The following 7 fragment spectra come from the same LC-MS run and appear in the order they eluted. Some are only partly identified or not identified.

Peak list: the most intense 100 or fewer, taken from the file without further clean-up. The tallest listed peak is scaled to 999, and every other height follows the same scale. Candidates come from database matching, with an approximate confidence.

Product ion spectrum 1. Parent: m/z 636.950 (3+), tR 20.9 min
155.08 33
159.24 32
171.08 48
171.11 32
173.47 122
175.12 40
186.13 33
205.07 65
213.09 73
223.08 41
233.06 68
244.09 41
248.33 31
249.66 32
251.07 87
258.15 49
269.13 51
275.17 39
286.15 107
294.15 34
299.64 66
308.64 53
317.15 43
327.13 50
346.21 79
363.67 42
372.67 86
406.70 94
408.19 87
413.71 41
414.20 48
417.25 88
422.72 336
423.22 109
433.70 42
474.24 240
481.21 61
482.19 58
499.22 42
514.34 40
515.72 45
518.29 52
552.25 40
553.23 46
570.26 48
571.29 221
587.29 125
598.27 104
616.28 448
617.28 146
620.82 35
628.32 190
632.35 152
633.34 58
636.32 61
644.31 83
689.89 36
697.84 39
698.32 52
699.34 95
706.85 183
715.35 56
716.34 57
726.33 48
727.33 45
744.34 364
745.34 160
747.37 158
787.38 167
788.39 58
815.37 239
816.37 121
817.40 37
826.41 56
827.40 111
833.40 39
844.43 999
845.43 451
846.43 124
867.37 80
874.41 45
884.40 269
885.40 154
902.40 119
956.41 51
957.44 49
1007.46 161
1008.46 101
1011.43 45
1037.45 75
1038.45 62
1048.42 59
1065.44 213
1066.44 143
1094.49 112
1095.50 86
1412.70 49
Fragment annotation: 275.17: y(2), 346.21: y(3), 417.25: y(4), 518.29: y(5), 632.35: y(6), 747.37: y(7), 844.43: y(8), 422.72: y(8) 2+, 1007.46: y(9), 1094.49: y(10), 286.15: b(2), 616.28: b(5), 308.64: b(5) 2+, 744.34: b(6), 372.67: b(6) 2+, 815.37: b(7), 408.19: b(7) 2+, 902.40: b(8), 1065.44: b(9), 258.15: y(2)-NH3, 826.41: y(8)-H2O, 827.40: y(8)-NH3, 413.71: y(8)-H2O 2+, 414.20: y(8)-NH3 2+, 269.13: b(2)-NH3, 598.27: b(5)-H2O, 299.64: b(5)-H2O 2+, 726.33: b(6)-H2O, 363.67: b(6)-H2O 2+, 884.40: b(8)-H2O, 1048.42: b(9)-NH3, 716.34: a(6), 787.38: a(7), 874.41: a(8), 1037.45: a(9), 213.09: internal PD, 223.08: internal SM[Dioxidation]-CO, 233.06: internal SM[Dioxidation]-H2O, 251.07: internal SM[Dioxidation], 327.13: internal PDN, 499.22: internal PDNTA, 570.26: internal PDNTAA, 423.22: y(8) 2+ M+1, 617.28: b(5) M+1, 633.34: y(6) M+1, 727.33: b(6)-H2O M+1, 745.34: b(6) M+1, 788.39: a(7) M+1, 816.37: b(7) M+1, 845.43: y(8) M+1, 846.43: y(8) M+2, 885.40: b(8)-H2O M+1, 1008.46: y(9) M+1, 1038.45: a(9) M+1, 1066.44: b(9) M+1
Interpretation: ERNTDQASM[Dioxidation]PDNTAAQK, 90%
Monoisotopic mass: 1907.8279 Da
Order not fixed by the main ion series: E1-R2, N3-D5, Q16-K17

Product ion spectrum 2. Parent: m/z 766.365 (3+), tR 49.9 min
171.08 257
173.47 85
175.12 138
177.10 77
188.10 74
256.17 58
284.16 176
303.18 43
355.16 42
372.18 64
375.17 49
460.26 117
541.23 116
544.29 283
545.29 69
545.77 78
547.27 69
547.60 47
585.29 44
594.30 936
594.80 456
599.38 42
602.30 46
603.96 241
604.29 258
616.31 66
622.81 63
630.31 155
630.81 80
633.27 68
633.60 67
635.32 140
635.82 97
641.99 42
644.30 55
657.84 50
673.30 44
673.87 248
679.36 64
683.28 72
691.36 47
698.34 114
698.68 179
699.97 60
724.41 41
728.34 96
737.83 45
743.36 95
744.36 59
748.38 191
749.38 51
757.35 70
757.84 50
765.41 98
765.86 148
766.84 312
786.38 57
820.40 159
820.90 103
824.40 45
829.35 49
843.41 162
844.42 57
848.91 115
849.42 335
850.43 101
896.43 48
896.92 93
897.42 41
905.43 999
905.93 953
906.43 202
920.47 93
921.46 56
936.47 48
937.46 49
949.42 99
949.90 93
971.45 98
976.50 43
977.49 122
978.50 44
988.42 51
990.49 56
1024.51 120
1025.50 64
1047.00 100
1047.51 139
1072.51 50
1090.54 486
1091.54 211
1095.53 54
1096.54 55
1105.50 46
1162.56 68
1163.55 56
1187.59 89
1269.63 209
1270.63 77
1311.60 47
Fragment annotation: 175.12: y(1), 602.30: y(6), 786.38: y(8), 843.41: y(9), 971.45: y(10), 1269.63: y(13), 635.32: y(13) 2+, 728.34: y(15) 2+, 820.40: y(17) 2+, 848.91: y(18) 2+, 905.43: y(19) 2+, 990.49: y(21) 2+, 1047.00: y(22) 2+, 698.34: y(22) 3+, 375.17: b(4), 896.43: y(19)-H2O 2+, 896.92: y(19)-NH3 2+, 824.40: b(9)-H2O, 177.10: a(2), 284.16: internal P[Oxidation]GL, 355.16: internal P[Oxidation]GPS, 541.23: internal P[Oxidation]GPSGE, 635.82: y(13) 2+ M+1, 698.68: y(22) 3+ M+1, 820.90: y(17) 2+ M+1, 844.42: y(9) M+1, 897.42: y(19)-NH3 2+ M+1, 905.93: y(19) 2+ M+1, 906.43: y(19) 2+ M+2, 1047.51: y(22) 2+ M+1, 1270.63: y(13) M+1
Interpretation: GFP[Oxidation]GLP[Oxidation]GPSGEP[Oxidation]GKQGPSGPSGER, 75%

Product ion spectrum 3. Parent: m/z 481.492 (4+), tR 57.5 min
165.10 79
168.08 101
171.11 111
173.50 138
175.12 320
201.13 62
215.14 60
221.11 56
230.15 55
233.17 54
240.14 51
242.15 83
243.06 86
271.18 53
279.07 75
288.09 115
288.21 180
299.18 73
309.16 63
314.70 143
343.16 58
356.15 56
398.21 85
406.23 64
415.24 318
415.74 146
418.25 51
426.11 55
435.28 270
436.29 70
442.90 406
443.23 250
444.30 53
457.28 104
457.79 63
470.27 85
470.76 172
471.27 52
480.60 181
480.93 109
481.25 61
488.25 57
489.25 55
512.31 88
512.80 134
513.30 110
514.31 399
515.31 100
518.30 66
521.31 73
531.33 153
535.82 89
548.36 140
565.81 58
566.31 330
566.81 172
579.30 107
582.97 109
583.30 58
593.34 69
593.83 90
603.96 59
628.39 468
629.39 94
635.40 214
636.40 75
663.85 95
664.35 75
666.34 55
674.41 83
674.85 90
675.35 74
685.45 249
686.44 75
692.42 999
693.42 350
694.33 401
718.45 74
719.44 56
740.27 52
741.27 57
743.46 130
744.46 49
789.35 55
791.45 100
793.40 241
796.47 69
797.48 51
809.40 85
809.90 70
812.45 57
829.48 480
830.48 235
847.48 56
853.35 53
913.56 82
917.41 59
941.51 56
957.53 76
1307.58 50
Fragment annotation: 175.12: y(1), 288.21: y(2), 435.28: y(3), 548.36: y(4), 635.40: y(5), 692.42: y(6), 829.48: y(7), 415.24: y(7) 2+, 957.53: y(8), 535.82: y(9) 2+, 593.34: y(10) 2+, 674.85: y(11) 2+, 853.35: b(7), 271.18: y(2)-NH3, 418.25: y(3)-NH3, 531.33: y(4)-NH3, 674.41: y(6)-H2O, 812.45: y(7)-NH3, 470.27: y(8)-H2O 2+, 470.76: y(8)-NH3 2+, 666.34: y(11)-NH3 2+, 426.11: internal M[Oxidation]M[Dioxidation]D, 415.74: y(7) 2+ M+1, 436.29: y(3) M+1, 471.27: y(8)-NH3 2+ M+1, 593.83: y(10) 2+ M+1, 636.40: y(5) M+1, 675.35: y(11) 2+ M+1, 693.42: y(6) M+1, 830.48: y(7) M+1
Interpretation: LKGEM[Oxidation]M[Dioxidation]DLQHGSLFLR, 90%
Monoisotopic mass: 1921.9390 Da
Order not fixed by the main ion series: L1-M5

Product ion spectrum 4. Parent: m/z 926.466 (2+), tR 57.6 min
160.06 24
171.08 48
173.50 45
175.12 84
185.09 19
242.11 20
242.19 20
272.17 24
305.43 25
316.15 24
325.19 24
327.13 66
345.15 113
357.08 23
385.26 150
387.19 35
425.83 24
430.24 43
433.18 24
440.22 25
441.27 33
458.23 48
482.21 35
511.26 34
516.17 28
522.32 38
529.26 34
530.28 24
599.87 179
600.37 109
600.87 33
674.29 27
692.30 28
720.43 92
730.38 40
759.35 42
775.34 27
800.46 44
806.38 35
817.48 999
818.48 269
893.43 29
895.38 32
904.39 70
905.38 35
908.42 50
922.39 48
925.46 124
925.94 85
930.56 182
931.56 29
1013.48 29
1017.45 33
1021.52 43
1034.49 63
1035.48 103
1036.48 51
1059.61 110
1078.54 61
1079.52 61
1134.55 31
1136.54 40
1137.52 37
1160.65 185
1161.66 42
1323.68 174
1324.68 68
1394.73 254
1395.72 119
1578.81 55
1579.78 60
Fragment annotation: 175.12: y(1), 385.26: y(3), 522.32: y(4), 720.43: y(6), 817.48: y(7), 930.56: y(8), 1059.61: y(9), 1160.65: y(10), 1323.68: y(11), 1394.73: y(12), 345.15: b(4), 458.23: b(5), 529.26: b(6), 692.30: b(7), 922.39: b(9), 1035.48: b(10), 800.46: y(7)-NH3, 327.13: b(4)-H2O, 440.22: b(5)-H2O, 511.26: b(6)-H2O, 674.29: b(7)-H2O, 775.34: b(8)-H2O, 904.39: b(9)-H2O, 1017.45: b(10)-H2O, 430.24: a(5), 316.15: internal SDI, 387.19: internal ASDI, 530.28: internal PPTHP, 818.48: y(7) M+1, 931.56: y(8) M+1, 1036.48: b(10) M+1, 1161.66: y(10) M+1, 1324.68: y(11) M+1, 1395.72: y(12) M+1
Interpretation: AASDIAM[Dioxidation]TELPPTHPIR, 90%
Monoisotopic mass: 1850.9196 Da
Order not fixed by the main ion series: A1-D4, P12-T13, P15-I16

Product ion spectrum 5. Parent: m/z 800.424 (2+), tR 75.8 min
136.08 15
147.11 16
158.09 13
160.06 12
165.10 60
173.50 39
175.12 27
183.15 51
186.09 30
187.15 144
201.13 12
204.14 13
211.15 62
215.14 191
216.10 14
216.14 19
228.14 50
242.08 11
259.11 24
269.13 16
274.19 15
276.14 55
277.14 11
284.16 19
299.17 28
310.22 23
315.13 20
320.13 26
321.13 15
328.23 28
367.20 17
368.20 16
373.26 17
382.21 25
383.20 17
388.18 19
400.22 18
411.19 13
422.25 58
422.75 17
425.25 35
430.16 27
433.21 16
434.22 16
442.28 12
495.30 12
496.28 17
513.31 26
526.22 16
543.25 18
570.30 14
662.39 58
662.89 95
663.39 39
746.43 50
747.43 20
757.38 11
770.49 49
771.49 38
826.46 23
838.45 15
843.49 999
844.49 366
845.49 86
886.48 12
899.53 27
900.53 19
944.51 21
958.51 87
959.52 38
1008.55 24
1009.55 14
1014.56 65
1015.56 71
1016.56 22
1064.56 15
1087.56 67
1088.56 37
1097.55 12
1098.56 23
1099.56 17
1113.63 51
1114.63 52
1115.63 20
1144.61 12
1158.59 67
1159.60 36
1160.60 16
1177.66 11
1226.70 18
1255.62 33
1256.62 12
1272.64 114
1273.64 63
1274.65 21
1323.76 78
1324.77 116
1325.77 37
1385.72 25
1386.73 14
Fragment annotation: 175.12: y(1), 274.19: y(2), 373.26: y(3), 746.43: y(6), 843.49: y(7), 422.25: y(7) 2+, 958.51: y(8), 1087.56: y(9), 1158.59: y(10), 1272.64: y(11), 1385.72: y(12), 215.14: b(2), 328.23: b(3), 513.31: b(5), 757.38: b(7), 158.09: y(1)-NH3, 826.46: y(7)-NH3, 1255.62: y(11)-NH3, 310.22: b(3)-H2O, 425.25: b(4)-NH3, 495.30: b(5)-H2O, 496.28: b(5)-NH3, 187.15: a(2), 186.09: internal NA, 228.14: internal IN, 299.17: internal INA, 315.13: internal NAE, 430.16: internal NAED, 570.30: internal PPM[Dioxidation]IV, 216.14: b(2) M+1, 422.75: y(7) 2+ M+1, 747.43: y(6) M+1, 844.49: y(7) M+1, 845.49: y(7) M+2, 959.52: y(8) M+1, 1088.56: y(9) M+1, 1159.60: y(10) M+1, 1160.60: y(10) M+2, 1256.62: y(11)-NH3 M+1, 1273.64: y(11) M+1, 1274.65: y(11) M+2, 1386.73: y(12) M+1
Interpretation: TLINAEDPPM[Dioxidation]IVVR, 85%
Monoisotopic mass: 1598.8338 Da
Order not fixed by the main ion series: T1-L2, P9-I11

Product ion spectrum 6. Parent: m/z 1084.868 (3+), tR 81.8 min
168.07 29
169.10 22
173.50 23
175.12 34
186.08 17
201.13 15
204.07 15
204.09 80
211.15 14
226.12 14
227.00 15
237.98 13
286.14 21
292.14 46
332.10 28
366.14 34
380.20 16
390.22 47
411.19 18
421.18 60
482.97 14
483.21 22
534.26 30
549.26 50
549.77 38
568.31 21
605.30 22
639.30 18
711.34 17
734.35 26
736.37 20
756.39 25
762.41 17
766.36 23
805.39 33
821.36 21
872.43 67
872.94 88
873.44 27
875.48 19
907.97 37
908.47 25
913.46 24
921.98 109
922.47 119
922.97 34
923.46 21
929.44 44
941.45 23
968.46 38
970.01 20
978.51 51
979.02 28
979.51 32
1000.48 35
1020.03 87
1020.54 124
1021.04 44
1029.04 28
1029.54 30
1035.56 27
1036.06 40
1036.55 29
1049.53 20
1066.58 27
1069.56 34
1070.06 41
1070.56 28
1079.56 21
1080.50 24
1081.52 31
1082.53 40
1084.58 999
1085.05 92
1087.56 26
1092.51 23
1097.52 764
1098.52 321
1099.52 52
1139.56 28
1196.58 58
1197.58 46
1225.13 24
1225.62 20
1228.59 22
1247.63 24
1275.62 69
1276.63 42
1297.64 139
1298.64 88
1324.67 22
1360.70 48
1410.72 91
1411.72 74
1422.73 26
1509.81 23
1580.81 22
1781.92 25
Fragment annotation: 175.12: y(1), 390.22: y(3), 766.36: y(6), 929.44: y(7), 1000.48: y(8), 1097.52: y(9), 549.26: y(9) 2+, 1196.58: y(10), 1297.64: y(11), 1410.72: y(12), 1509.81: y(13), 1580.81: y(14), 1781.92: y(16), 1324.67: y(24) 2+, 292.14: b(2), 421.18: b(3), 534.26: b(4), 605.30: b(5), 734.35: b(6), 805.39: b(7), 968.46: b(8), 1081.52: b(9), 1275.62: b(11), 736.37: b(13) 2+, 872.43: b(16) 2+, 921.98: b(17) 2+, 978.51: b(18) 2+, 1029.04: b(19) 2+, 1080.50: y(9)-NH3, 1049.53: y(19)-NH3 2+, 913.46: b(17)-NH3 2+, 970.01: b(18)-NH3 2+, 1020.03: b(19)-H2O 2+, 1020.54: b(19)-NH3 2+, 1069.56: b(20)-H2O 2+, 1247.63: a(11), 169.10: internal PA, 201.13: internal TV, 568.31: internal PVSNAV, 549.77: y(9) 2+ M+1, 872.94: b(16) 2+ M+1, 873.44: b(16) 2+ M+2, 922.47: b(17) 2+ M+1, 922.97: b(17) 2+ M+2, 979.02: b(18) 2+ M+1, 979.51: b(18) 2+ M+2, 1021.04: b(19)-NH3 2+ M+1, 1029.54: b(19) 2+ M+1, 1070.06: b(20)-H2O 2+ M+1, 1070.56: b(20)-H2O 2+ M+2, 1082.53: b(9) M+1, 1098.52: y(9) M+1, 1099.52: y(9) M+2, 1197.58: y(10) M+1, 1276.63: b(11) M+1, 1298.64: y(11) M+1, 1411.72: y(12) M+1
Interpretation: M[Dioxidation]KEIAEAYLGHPVSNAVITVPAYFNDSQR, 90%
Monoisotopic mass: 3251.5921 Da
Order not fixed by the main ion series: M1-K2, G10-H11, P12-V13, S14-N15, F24-D26, S27-Q28

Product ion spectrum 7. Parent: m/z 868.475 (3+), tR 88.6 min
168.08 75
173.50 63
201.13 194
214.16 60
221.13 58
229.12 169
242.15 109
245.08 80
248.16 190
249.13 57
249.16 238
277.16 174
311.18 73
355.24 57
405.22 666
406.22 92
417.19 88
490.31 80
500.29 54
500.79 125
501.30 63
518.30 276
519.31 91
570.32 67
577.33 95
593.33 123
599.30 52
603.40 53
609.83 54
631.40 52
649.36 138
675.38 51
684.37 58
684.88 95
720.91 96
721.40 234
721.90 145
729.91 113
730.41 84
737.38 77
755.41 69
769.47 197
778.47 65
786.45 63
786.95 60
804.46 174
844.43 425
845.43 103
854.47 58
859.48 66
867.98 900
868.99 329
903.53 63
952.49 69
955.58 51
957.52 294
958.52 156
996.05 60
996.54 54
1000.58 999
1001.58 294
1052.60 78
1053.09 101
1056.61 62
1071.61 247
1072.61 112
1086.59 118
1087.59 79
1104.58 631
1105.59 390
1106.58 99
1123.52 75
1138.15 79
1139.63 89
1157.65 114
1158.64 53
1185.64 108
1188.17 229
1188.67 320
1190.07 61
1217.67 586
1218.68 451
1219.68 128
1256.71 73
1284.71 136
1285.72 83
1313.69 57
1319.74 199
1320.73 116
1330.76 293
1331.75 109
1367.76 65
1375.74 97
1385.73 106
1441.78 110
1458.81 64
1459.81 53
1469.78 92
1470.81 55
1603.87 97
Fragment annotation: 577.33: y(5), 804.46: y(7), 903.53: y(8), 1000.58: y(9), 500.79: y(9) 2+, 1071.61: y(10), 1319.74: y(12), 996.05: y(18) 2+, 1052.60: y(19) 2+, 1188.17: y(22) 2+, 229.12: b(2), 769.47: b(7), 1086.59: b(10), 1185.64: b(11), 593.33: b(11) 2+, 1284.71: b(12), 1603.87: b(15), 957.52: b(18) 2+, 786.45: y(7)-H2O, 1367.76: b(13)-H2O, 684.37: b(13)-H2O 2+, 684.88: b(13)-NH3 2+, 201.13: a(2), 1157.65: a(11), 311.18: internal PVN, 417.19: internal P[Oxidation]GM[Oxidation]V, 501.30: y(9) 2+ M+1, 1001.58: y(9) M+1, 1053.09: y(19) 2+ M+1, 1072.61: y(10) M+1, 1087.59: b(10) M+1, 1188.67: y(22) 2+ M+1, 1285.72: b(12) M+1, 1320.73: y(12) M+1
Interpretation: VETGILRP[Oxidation]GM[Oxidation]VVTFAPVNITTEVK, 70%

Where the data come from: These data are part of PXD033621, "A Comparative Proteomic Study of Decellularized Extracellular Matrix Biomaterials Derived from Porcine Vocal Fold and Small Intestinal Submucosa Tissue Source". Organism: Sus scrofa. Sample details: material: small intestinal submucosa; treatment: decellularized (commercial). Proteins were subjected to digestion with trypsin. MS instrument: Orbitrap Fusion.